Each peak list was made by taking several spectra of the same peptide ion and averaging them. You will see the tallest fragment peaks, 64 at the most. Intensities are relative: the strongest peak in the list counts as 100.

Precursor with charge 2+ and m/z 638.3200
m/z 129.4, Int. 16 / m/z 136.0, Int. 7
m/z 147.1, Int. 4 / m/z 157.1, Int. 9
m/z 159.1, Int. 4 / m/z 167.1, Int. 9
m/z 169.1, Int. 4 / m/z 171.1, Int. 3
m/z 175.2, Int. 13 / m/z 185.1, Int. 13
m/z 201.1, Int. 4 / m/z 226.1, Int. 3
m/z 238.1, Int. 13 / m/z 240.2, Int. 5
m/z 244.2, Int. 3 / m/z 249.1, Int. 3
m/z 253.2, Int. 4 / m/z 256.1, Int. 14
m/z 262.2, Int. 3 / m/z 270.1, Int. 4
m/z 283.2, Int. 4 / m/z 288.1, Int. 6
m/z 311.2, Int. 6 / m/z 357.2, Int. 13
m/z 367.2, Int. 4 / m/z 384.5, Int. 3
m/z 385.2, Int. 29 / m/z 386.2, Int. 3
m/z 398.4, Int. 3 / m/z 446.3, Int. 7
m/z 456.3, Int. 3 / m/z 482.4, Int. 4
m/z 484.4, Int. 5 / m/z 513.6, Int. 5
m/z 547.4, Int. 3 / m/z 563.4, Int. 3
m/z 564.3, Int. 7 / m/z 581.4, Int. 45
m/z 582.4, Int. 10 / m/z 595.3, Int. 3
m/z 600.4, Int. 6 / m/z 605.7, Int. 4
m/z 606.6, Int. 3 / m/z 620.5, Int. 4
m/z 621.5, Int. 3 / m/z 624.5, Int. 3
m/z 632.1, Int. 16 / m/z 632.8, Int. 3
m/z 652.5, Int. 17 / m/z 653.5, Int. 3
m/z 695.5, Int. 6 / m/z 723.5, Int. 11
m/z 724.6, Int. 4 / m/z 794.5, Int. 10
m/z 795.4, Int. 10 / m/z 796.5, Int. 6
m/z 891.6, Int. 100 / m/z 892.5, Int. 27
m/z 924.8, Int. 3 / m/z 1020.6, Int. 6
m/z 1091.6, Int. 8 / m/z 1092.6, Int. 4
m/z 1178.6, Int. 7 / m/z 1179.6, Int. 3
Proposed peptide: PSAEPAAAPPPDR (confidence 0.99)
Modifications: none | Share of listed intensity explained: 72% | Bonds covered: 10 of 12
Ion assignments:
157.1 a2 or y1-18
167.1 b2-18
175.2 y1
185.1 b2
238.1 b3-18
256.1 b3
357.2 a4
367.2 b4-18
385.2 b4
386.2 b4 13C
446.3 y9^2
482.4 b5
484.4 y4
563.4 y5-18
564.3 y5-17
581.4 y5
582.4 y5 13C
624.5 b7
652.5 y6
653.5 y6 13C
695.5 b8
723.5 y7
724.6 y7 13C
794.5 y8
891.6 y9
892.5 y9 13C
1020.6 y10
1091.6 y11
1092.6 y11 13C
1178.6 y12
1179.6 y12 13C

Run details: In terms of species, the sample is from Zea mays. Spectra were acquired by HCD fragmentation. Fragment tolerance: 0.5 m/z.